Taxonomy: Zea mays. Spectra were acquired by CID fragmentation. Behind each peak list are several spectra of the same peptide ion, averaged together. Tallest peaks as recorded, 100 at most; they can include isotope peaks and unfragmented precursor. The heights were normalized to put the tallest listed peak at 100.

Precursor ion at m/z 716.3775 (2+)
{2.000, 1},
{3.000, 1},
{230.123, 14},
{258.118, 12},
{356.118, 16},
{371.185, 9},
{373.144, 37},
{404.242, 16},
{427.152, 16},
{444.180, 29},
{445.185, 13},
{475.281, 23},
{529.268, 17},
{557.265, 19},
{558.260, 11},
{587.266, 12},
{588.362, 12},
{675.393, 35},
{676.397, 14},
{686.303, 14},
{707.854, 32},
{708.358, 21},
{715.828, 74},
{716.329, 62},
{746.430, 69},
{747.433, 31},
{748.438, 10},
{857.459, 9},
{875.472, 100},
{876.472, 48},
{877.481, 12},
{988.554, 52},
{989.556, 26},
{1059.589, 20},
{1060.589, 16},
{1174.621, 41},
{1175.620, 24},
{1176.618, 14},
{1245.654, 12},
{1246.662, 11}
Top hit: WADALEASIAAVSK
Confidence: 0.99
Mods: none
Formula: C64H102N16O21
Calculated monoisotopic mass: 1430.7405 Da
Matched intensity: 82%
Backbone bonds with an ion: 10 of 13
Marked peaks: 230.12 [a2+] | 258.12 [b2+] | 371.19 [internal ADAL] | 373.14 [b3+] | 404.24 [y4+] | 444.18 [b4+] | 445.19 [b4+ isotope] | 475.28 [y5+] | 529.27 [a5+] | 557.27 [b5+] | 558.26 [b5+ isotope] | 588.36 [y6+] | 675.39 [y7+] | 676.40 [y7+ isotope] | 686.30 [b6+] | 707.85 [precursor-NH3++] | 708.36 [precursor-NH3++ isotope] | 746.43 [y8+] | 747.43 [y8+ isotope] | 748.44 [y8+ 2nd isotope] | 857.46 [y9-H2O+] | 875.47 [y9+] | 876.47 [y9+ isotope] | 877.48 [y9+ 2nd isotope] | 988.55 [y10+] | 989.56 [y10+ isotope] | 1059.59 [y11+] | 1060.59 [y11+ isotope] | 1174.62 [y12+] | 1175.62 [y12+ isotope] | 1176.62 [y12+ 2nd isotope] | 1245.65 [y13+] | 1246.66 [y13+ isotope]